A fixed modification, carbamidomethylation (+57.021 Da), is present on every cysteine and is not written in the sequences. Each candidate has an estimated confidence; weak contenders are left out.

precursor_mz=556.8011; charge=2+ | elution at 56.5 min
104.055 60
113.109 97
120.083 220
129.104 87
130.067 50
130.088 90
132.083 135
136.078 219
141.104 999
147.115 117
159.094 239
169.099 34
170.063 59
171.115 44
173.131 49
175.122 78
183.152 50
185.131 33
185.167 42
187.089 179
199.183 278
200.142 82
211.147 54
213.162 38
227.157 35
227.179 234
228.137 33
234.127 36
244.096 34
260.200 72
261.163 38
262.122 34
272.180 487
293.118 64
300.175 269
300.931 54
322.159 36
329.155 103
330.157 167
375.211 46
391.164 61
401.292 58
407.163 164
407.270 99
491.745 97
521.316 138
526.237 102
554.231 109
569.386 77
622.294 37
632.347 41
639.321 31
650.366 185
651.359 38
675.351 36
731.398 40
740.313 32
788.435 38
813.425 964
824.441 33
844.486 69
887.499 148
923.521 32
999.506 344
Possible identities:
1) IWYENFLK [99%]
PTMs: none; Chemical formula: C56H77N11O13; Calculated mass: 1111.5702 Da; Precursor error: +15.6 ppm; Bond coverage: 7 of 7; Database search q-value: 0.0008; From protein: Uncharacterized protein (CNY62_01370, A0A1D2LTE6); Residues: 102-109; Species: Brochothrix thermosphacta; Precursor neutral mass: 1111.588 Da
Explained peaks: 120.083 = imm(F); 129.104 = y_1-H2O; 130.088 = y_1-NH3; 136.078 = imm(Y); 147.115 = y_1; 159.094 = imm(W); 234.127 = int. NF-CO; 244.096 = int. EN; 260.200 = y_2; 261.163 = y_4++; 262.122 = int. NF; 272.180 = a_2; 293.118 = int. YE; 300.175 = b_2; 375.211 = int. NFL; 391.164 = int. ENF; 407.163 = int. YEN; 407.270 = y_3; 491.745 = y_7-NH3++; 521.316 = y_4; 554.231 = int. YENF; 632.347 = y_5-H2O; 650.366 = y_5; 813.425 = y_6; 999.506 = y_7

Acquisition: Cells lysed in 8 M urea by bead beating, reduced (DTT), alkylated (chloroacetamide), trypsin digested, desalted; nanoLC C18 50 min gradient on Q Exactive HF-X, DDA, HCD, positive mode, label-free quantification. Experimental condition: material: bacterial cells; medium: meat simulation medium; time: exponential growth phase. Digestion enzyme: trypsin. Fragment spectra were generated by HCD and measured on Q Exactive HF-X.